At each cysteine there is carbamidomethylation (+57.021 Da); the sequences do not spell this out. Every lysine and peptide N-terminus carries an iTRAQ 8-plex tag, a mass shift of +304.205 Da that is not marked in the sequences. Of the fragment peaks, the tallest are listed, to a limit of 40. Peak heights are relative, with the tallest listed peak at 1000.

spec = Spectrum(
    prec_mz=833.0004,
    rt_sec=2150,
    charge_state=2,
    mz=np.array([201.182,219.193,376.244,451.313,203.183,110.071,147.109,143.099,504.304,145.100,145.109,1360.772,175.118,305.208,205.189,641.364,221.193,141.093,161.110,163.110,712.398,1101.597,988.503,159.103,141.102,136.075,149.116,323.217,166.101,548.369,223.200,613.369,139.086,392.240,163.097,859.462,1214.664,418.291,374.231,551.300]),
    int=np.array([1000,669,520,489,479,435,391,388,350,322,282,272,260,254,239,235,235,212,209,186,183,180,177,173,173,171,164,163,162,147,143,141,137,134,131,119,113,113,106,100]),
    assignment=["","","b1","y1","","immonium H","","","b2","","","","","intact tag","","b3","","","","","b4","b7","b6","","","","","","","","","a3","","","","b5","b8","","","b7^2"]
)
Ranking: {"AQHAFELLK": "high, 99%"}
Mods: only the fixed ones
Chemical formula: C63[13C]14H125N19[15N]2O19
Monoisotopic mass: 1663.9871 Da
Error: -0.5 ppm
Matched intensity: 32%
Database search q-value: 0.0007
Measured neutral mass: 1663.986 Da

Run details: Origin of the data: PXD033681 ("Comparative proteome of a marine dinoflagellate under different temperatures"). The biological source of the sample is Prorocentrum donghaiense. Trizol protein extraction, reduction/alkylation, trypsin digestion, C18 desalting, iTRAQ 8-plex labelling, high-pH reversed-phase fractionation, nano-LC-MS/MS on a Q Exactive. Sample details: material: cells; medium: K medium in filtered seawater (30 psu); itraq mix: 19, 22, 25 and 28 °C, two biological replicates each. Digestion was done with trypsin. Acquisition: HCD on Q Exactive.